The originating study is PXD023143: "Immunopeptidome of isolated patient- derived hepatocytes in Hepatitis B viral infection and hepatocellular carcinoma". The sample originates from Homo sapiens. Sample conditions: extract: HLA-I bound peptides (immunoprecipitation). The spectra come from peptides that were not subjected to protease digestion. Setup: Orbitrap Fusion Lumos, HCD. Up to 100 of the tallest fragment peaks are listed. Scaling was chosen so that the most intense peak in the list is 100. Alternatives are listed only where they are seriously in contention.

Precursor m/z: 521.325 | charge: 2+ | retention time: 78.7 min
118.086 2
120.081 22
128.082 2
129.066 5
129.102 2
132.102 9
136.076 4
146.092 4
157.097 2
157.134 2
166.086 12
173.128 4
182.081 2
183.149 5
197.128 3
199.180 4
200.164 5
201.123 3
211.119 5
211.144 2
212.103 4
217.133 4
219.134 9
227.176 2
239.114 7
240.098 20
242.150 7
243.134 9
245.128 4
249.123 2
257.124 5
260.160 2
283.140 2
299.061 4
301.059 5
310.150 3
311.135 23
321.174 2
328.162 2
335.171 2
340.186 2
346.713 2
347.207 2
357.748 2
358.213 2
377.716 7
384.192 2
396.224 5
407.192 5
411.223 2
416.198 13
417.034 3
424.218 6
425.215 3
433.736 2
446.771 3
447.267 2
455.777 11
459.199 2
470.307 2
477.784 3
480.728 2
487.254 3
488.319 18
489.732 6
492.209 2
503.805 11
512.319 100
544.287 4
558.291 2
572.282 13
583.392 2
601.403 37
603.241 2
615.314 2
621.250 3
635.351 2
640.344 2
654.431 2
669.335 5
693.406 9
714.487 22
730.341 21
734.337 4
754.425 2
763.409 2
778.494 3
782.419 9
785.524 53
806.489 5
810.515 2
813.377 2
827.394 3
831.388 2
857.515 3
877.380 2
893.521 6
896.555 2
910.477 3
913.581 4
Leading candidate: QQALLRISL
Confidence: near certain
Not ruled out: none
Chemical formula: C46H84N14O13
Theoretical neutral mass: 1040.6342 Da
Bonds covered: 7 of 8
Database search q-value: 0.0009
Source protein: SERTA domain-containing protein 3 (SERTAD3, Q9UJW9)
Residues: 30-38
Precursor neutral mass: 1040.635 Da
Stretches of unproven order: R6-I7
Annotation: y1 132.10, y2 219.13, y4 488.32, y5 601.40, y6 714.49, y6(2+) 357.75, y7 785.52, y8 913.58, b2 257.12, b3 328.16, b8(2+) 455.78, y2-18 201.12, y4-18 470.31, y5-18 583.39, y8-17 896.56, b2-18 239.11, b2-17 240.10, b3-18 310.15, b3-17 311.14, b4-17 424.22, b6-17 693.41, b6-18(2+) 346.71, b6-17(2+) 347.21, b7-17 806.49, b8-17 893.52, b8-18(2+) 446.77, b8-17(2+) 447.27, prec-18(2+) 512.32, int(LL-28) 199.18, int(LL) 227.18